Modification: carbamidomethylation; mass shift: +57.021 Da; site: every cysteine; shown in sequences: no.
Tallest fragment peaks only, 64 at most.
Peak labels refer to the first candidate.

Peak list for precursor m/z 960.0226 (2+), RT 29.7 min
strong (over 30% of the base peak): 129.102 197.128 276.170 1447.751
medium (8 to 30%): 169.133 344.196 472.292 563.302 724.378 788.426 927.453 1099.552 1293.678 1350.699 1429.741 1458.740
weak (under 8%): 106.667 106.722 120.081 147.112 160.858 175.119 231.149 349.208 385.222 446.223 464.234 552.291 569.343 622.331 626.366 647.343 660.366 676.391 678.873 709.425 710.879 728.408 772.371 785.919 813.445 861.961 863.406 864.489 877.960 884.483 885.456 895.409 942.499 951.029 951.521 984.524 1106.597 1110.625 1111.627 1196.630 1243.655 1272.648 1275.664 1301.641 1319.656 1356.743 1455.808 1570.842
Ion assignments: 147.112 = y1 +K, 349.208 = y3 +TT, 464.234 = y4 +D, 563.302 = y5 +V, 676.391 = y6 +I, 813.445 = y7 +H, 884.483 = y8 +A, 1196.630 = y11 +PTN, 1293.678 = y12 +P, 647.343 = y12^2, 1350.699 = y13 +G, 1447.751 = y14 +P, 724.378 = y14^2, 788.426 = y15^2 +K, 861.961 = y16^2 +F, 197.128 = b2 +PV, 344.196 = b3 +F, 472.292 = b4 +K, 569.343 = b5 +P, 626.366 = b6 +G, 1106.597 = b11, 1243.655 = b12 +H, 622.331 = b12^2, 1356.743 = b13 +I, 678.873 = b13^2, 1455.808 = b14 +V, 728.408 = b14^2, 1570.842 = b15 +D, 785.919 = b15^2, 129.102 = y1-H2O, 446.223 = y4-H2O, 1275.664 = y12-H2O, 1429.741 = y14-H2O, 877.960 = b17-H2O^2, 169.133 = a2, 276.170 = int. FK, 120.081 = imm F
Rank 1: PVFKPGPPTNAHIVDTTK (confidence 99%)
Modifications: none
Source protein: Titin (TTN, Q8WZ42)
Location: 24843-24860
Neutral mass: 1918.031 Da
Specificity: one end was not made by the enzyme

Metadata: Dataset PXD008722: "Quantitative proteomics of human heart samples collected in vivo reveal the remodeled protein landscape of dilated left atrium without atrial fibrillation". This sample is of Homo sapiens origin. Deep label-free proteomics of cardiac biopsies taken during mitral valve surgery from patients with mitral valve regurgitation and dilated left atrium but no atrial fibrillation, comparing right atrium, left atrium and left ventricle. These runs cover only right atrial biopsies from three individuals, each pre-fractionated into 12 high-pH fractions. The sample: material: right atrium biopsy; clinical group: mitral valve regurgitation; fraction: 2. Proteolytic enzyme: trypsin. Run on Q Exactive, fragmented with HCD.